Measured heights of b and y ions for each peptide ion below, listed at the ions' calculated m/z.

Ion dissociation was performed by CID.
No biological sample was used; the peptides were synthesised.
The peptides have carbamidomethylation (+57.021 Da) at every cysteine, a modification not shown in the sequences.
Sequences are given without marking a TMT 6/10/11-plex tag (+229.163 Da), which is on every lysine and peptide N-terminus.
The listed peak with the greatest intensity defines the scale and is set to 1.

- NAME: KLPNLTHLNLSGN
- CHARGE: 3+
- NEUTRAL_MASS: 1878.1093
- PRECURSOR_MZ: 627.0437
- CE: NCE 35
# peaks
277.11 = 0.08 y(3)
294.22 = 0.04 b(1)²⁺
350.76 = 0.16 b(2)²⁺
390.20 = 0.08 y(4)
456.31 = 0.08 b(4)²⁺
504.24 = 0.08 y(5)
512.85 = 0.16 b(5)²⁺
541.78 = 0.08 y(10)²⁺
563.37 = 0.32 b(6)²⁺
587.43 = 0.04 b(1)
617.33 = 0.12 y(6)
631.90 = 0.52 b(7)²⁺
688.44 = 0.92 b(8)²⁺
745.47 = 1.00 b(9)²⁺
754.38 = 0.04 y(7)
802.01 = 0.52 b(10)²⁺
845.52 = 0.08 b(11)²⁺
874.04 = 0.12 b(12)²⁺
1125.74 = 0.04 b(6)

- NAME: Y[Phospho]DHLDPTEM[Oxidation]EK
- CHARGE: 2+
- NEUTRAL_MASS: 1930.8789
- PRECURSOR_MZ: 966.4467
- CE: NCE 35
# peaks
376.28 = 0.07 y(1)
473.20 = 0.05 b(1)
505.32 = 0.03 y(2)
588.23 = 0.57 b(2)
652.35 = 0.07 y(3)
725.29 = 0.06 b(3)
781.40 = 0.02 y(4)
838.37 = 0.16 b(4)
882.44 = 0.02 y(5)
953.40 = 1.00 b(5)
979.50 = 1.00 y(6)
1094.52 = 0.14 y(7)
1207.61 = 0.04 y(8)
1280.54 = 0.15 b(8)
1344.67 = 0.30 y(9)
1427.58 = 0.01 b(9)
1459.69 = 0.02 y(10)
1556.62 = 0.04 b(10)

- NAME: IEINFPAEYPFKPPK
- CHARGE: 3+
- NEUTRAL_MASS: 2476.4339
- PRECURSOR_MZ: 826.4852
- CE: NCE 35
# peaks
343.25 = 0.08 b(1)
376.28 = 0.46 y(1)
464.32 = 0.12 y(4)²⁺
472.30 = 0.22 b(2)
473.33 = 0.16 y(2)
537.86 = 0.03 y(5)²⁺
570.38 = 1.00 y(3)
585.38 = 0.18 b(3)
586.38 = 0.95 y(6)²⁺
667.92 = 0.77 y(7)²⁺
699.42 = 0.31 b(4)
732.44 = 0.04 y(8)²⁺
767.96 = 0.04 y(9)²⁺
816.48 = 0.28 y(10)²⁺
846.49 = 0.48 b(5)
890.02 = 0.15 y(11)²⁺
927.64 = 0.07 y(4)
943.55 = 0.02 b(6)
947.04 = 0.14 y(12)²⁺
954.54 = 1.00 b(12)²⁺
1003.58 = 0.14 y(13)²⁺
1014.58 = 0.08 b(7)
1068.10 = 0.20 y(14)²⁺
1074.71 = 0.07 y(5)
1143.62 = 0.38 b(8)
1171.76 = 0.38 y(6)
1306.69 = 0.29 b(9)
1334.82 = 0.05 y(7)
1534.90 = 0.01 y(9)
1550.81 = 0.04 b(11)
1631.96 = 0.04 y(10)
1908.07 = 0.01 b(12)

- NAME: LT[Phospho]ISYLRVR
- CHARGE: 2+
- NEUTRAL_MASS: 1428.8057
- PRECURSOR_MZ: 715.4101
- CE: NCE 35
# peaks
274.19 = 0.12 y(2)
343.25 = 0.53 b(1)
353.72 = 0.01 y(5)²⁺
397.24 = 0.01 y(6)²⁺
430.29 = 0.08 y(3)
453.78 = 0.02 y(7)²⁺
524.27 = 0.18 b(2)
543.37 = 0.11 y(4)
544.29 = 0.05 y(8)²⁺
578.82 = 0.05 b(7)²⁺
628.35 = 0.17 b(8)²⁺
637.35 = 1.00 b(3)
706.44 = 0.52 y(5)
724.38 = 0.03 b(4)
793.47 = 0.81 y(6)
887.45 = 0.03 b(5)
906.55 = 0.93 y(7)
1000.53 = 0.10 b(6)
1087.57 = 0.18 y(8)
1156.63 = 0.11 b(7)
1255.70 = 0.21 b(8)

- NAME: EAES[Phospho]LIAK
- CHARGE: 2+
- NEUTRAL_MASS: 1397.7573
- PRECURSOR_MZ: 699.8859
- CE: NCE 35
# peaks
359.21 = 0.28 b(1)
376.28 = 0.83 y(1)
430.25 = 0.18 b(2)
447.31 = 0.87 y(2)
485.26 = 0.09 y(6)²⁺
520.78 = 0.03 y(7)²⁺
559.29 = 0.49 b(3)
560.40 = 0.54 y(3)
673.48 = 1.00 y(4)
726.29 = 0.04 b(4)
839.37 = 0.05 b(5)
840.48 = 0.20 y(5)
952.46 = 0.42 b(6)
969.52 = 0.15 y(6)
1023.50 = 0.19 b(7)
1040.56 = 0.17 y(7)